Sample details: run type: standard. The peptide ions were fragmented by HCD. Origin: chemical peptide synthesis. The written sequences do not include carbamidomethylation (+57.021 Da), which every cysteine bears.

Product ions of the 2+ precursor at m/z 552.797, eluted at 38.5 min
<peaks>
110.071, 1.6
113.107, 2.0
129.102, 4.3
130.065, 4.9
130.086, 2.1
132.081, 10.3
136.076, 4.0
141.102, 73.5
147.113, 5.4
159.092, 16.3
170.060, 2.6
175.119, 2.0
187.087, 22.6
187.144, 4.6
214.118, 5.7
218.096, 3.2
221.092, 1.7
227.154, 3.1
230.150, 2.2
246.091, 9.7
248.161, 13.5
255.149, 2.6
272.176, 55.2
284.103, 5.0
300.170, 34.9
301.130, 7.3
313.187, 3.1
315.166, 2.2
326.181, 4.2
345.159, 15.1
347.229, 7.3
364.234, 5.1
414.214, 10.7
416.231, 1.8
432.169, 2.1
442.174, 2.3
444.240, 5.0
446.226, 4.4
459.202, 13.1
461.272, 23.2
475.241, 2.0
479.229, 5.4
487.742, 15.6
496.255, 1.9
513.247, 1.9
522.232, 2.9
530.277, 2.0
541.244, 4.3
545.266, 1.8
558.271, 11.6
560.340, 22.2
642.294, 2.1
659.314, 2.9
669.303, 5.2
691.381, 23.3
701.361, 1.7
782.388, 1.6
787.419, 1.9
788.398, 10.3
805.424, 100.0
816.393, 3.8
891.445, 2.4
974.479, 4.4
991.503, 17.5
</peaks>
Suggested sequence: LWNMVNVTK (prob. 99%)
Modified residues: none | Elemental formula: C50H81N13O13S | Intensity explained: 67%
Peaks accounted for:
ion	m/z
y1-H2O	129.102
y1-NH3	130.086
y1	147.113
immonium W	159.092
VN internal	214.118
NM-CO internal	218.096
y2-H2O	230.150
NM internal	246.091
y2	248.161
a2	272.176
b2	300.170
WN internal	301.130
VNV internal	313.187
NVT internal	315.166
NMV internal	345.159
y3	347.229
b3	414.214
WNM internal	432.169
NMVN internal	459.202
y4	461.272
y8-NH3++	487.742
y8++	496.255
y5	560.340
y6	691.381
y7-H2O	787.419
y7-NH3	788.398
y7	805.424
y8-NH3	974.479
y8	991.503